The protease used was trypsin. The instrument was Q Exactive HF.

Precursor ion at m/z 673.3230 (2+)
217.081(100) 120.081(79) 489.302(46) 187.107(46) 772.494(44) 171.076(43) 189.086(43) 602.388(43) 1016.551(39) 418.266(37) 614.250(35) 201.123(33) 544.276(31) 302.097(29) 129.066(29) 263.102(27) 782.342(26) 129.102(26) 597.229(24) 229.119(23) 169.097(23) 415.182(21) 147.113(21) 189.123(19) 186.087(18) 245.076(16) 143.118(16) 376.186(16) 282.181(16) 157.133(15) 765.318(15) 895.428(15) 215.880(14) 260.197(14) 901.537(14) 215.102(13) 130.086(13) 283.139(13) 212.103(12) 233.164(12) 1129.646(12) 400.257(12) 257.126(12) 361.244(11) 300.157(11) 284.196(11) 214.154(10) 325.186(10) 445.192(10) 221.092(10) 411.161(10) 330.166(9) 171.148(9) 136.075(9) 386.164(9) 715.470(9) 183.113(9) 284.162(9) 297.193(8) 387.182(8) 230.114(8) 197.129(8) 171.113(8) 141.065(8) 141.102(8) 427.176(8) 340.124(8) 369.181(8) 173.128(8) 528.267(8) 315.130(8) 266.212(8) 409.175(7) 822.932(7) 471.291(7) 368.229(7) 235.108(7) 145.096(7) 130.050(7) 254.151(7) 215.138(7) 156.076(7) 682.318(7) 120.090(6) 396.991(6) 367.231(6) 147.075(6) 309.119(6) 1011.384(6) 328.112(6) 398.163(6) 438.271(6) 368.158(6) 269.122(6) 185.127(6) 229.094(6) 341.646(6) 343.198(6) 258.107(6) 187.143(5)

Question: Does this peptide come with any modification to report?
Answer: No, none.

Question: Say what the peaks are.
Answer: 120.081: immonium F, 129.066: b2, 171.113: y2-H2O, 186.087: b3, 189.123: y2, 257.126: b4, 368.158: b5-H2O, 386.164: b5, 597.229: b8-NH3, 614.250: b8, 765.318: b10-NH3, 782.342: b10, 895.428: b11

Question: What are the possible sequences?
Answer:
  AGGAEGGNPALFDVA, 99%